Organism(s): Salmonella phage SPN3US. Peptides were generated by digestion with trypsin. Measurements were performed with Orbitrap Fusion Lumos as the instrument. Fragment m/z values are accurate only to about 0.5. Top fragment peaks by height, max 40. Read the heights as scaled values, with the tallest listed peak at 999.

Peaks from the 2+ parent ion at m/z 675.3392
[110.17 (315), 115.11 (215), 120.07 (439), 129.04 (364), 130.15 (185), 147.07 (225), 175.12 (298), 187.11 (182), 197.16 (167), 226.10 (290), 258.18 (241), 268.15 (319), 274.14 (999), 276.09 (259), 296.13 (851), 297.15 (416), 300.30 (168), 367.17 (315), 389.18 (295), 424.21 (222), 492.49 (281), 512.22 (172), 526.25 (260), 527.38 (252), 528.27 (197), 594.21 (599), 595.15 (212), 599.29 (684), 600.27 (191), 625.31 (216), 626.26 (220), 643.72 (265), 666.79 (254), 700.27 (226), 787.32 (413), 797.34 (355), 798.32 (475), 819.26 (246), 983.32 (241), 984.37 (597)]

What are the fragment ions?
y1 +K 147.07
y2 +E 276.09
y3 +I 389.18
y4 +H 526.25
y5 +V 625.31
y7 +GD 797.34
y9 +GE 983.32
y9^2 492.49
b3 +[-17.0265]-QLA 296.13
b4 +A 367.17
b5 +G 424.21
y1-H2O 129.04
y2-H2O 258.18
a2 197.16
a3 268.15
imm H 110.17

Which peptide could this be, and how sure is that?
[-17.0265]-QLAAGEGDVHIEK (99%)